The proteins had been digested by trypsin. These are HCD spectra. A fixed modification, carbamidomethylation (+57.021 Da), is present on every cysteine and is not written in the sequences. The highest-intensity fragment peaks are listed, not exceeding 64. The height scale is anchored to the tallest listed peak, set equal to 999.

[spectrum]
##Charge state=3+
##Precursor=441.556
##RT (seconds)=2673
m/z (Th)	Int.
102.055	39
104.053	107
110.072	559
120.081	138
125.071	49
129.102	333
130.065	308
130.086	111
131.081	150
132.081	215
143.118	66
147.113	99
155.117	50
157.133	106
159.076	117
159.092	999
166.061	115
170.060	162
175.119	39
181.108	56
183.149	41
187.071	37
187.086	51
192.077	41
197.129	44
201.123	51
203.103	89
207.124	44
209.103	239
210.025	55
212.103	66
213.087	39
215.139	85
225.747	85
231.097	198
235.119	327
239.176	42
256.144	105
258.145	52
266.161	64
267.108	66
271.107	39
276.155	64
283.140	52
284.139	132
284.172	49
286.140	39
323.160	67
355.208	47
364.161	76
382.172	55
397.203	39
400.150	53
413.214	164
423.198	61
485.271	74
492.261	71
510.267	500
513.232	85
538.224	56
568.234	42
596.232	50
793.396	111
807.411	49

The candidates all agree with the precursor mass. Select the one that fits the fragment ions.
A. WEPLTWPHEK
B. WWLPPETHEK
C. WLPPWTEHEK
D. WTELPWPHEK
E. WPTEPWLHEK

D
The number of matched b and y ions is 4 for A, 3 for B, 3 for C, 6 for D and 4 for E.

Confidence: very strong, 99%
Identified fragments: imm E 102.055; imm H 110.072; y1-H2O 129.102; y1-NH3 130.086; y1 147.113; imm W 159.092; y2-H2O 258.145; y2 276.155; internal-PHE 364.161; y6++ 397.203; y3 413.214; y4-H2O 492.261; y4 510.267; y6 793.396